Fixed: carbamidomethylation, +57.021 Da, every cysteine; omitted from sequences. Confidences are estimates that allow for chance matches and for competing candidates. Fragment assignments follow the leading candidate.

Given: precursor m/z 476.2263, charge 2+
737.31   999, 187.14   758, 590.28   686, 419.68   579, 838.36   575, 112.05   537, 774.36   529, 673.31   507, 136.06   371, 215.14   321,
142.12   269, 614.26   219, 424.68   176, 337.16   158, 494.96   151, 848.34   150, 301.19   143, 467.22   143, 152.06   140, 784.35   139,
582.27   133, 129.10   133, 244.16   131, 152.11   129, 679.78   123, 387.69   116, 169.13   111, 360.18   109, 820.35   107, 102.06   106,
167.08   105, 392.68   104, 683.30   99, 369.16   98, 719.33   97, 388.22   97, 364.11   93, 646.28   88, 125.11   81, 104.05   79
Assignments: 102.06 [E immonium] | 104.05 [M immonium] | 129.10 [y1-H2O] | 187.14 [a2] | 215.14 [b2] | 337.16 [y6-CH4SO^2] | 369.16 [y6^2] | 467.22 [parent-H2O^2] | 673.31 [y6-CH4SO] | 737.31 [y6]
Shortlist:
- TLEEQM(ox)GK (confidence 0.55)

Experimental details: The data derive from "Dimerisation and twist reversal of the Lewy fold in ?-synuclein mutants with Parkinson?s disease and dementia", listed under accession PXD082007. Sample from Homo sapiens. Sample details: material: brain; extract: sarkosyl-insoluble fraction; method: label-free LC-MS/MS, Q Exactive Plus. The enzyme used for digestion was trypsin. Fragmentation = HCD.